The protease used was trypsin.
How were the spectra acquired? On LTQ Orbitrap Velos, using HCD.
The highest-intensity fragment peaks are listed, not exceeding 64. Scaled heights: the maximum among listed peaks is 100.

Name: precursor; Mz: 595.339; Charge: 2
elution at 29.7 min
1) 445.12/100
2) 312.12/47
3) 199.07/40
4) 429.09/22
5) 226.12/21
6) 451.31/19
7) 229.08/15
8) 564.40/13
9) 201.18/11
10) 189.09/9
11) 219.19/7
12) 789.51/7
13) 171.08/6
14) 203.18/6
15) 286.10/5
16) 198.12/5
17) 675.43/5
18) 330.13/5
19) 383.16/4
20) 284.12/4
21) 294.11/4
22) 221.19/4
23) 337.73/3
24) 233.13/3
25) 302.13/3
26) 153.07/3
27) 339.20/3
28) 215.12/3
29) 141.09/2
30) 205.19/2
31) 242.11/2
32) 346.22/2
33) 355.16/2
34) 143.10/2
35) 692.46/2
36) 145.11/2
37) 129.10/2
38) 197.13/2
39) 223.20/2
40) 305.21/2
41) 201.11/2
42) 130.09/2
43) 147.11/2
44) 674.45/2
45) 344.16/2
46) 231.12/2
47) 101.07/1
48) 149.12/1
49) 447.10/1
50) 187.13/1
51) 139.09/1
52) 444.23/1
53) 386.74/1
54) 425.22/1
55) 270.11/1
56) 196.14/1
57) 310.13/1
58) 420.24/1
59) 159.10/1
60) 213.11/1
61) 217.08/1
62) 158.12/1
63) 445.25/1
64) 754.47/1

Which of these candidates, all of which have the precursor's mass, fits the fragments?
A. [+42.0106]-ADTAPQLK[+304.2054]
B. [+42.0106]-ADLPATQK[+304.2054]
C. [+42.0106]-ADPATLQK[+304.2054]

Best fit: A

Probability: 99%
Fragment ions: 451.31 -> y1 +K[+304.2054] | 564.40 -> y2 +L | 692.46 -> y3 +Q | 789.51 -> y4 +P | 229.08 -> b2 +[+42.0106]-AD | 330.13 -> b3 +T | 674.45 -> y3-H2O | 675.43 -> y3-NH3 | 386.74 -> y4-NH3^2 | 312.12 -> b3-H2O | 383.16 -> b4-H2O | 302.13 -> a3 | 339.20 -> internal-PQL | 101.07 -> immonium Q | 305.21 -> cleaved tag